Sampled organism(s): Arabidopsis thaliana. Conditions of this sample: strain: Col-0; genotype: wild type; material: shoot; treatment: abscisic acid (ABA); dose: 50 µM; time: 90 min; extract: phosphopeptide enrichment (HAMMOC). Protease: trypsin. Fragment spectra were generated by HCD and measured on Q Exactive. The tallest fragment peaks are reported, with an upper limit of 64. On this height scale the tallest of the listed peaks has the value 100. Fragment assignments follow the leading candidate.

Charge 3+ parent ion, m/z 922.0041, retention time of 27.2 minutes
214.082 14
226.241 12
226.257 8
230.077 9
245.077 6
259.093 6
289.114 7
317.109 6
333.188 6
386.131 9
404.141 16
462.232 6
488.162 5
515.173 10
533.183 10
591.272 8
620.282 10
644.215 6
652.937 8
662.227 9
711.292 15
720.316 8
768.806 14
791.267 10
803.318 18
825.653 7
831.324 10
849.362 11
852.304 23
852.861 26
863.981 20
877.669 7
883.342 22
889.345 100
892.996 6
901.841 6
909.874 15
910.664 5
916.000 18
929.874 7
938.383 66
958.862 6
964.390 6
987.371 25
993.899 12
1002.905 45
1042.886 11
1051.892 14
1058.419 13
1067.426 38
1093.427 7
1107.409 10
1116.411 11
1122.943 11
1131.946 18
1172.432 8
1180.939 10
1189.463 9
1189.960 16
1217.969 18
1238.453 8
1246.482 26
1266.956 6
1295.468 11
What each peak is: [(214.08, "b3-H2O"), (230.08, "int. GGD"), (245.08, "int. DE"), (259.09, "int. EE"), (289.11, "b4"), (317.11, "int. SGGD"), (333.19, "y3"), (386.13, "b5-H2O"), (404.14, "b5"), (462.23, "y4"), (515.17, "b6-H2O"), (533.18, "b6"), (591.27, "y5"), (644.22, "b7-H2O"), (662.23, "b7"), (711.29, "y12^2"), (720.32, "y6"), (768.81, "y13^2"), (791.27, "b8"), (803.32, "y14-H3PO4^2"), (849.36, "y7"), (852.30, "y14^2"), (863.98, "y23^3"), (889.35, "precursor-H3PO4^3"), (893.00, "y24^3"), (901.84, "y15^2"), (909.87, "y16-H3PO4^2"), (916.00, "precursor-H2O^3"), (938.38, "y17-H3PO4^2"), (958.86, "y16^2"), (964.39, "y8"), (987.37, "y17^2"), (1002.91, "y18-H3PO4^2"), (1042.89, "y18-H2O^2"), (1051.89, "y18^2"), (1067.43, "y19-H3PO4^2"), (1093.43, "y9"), (1107.41, "y19-H2O^2"), (1116.41, "y19^2"), (1131.95, "y20-H3PO4^2"), (1172.43, "y20-NH3^2"), (1180.94, "y20^2"), (1189.46, "y21-H3PO4^2"), (1189.96, "y21-H3PO4^2 iso1"), (1217.97, "y22-H3PO4^2"), (1238.45, "y21^2"), (1266.96, "y22^2")]
Peptide candidates:
* SSGGDEEEGNVS(+79.97)DRGDEDEEEEASR (firm)
Chemical formula: C100H155N32O58P
Monoisotopic mass: 2762.9901 Da
Mass error: +0.1 ppm
Share of listed intensity explained: 78%
Bond coverage: 20 of 24
Observed mass: 2762.990 Da
Order taken from the database: R14-D16, A23-R25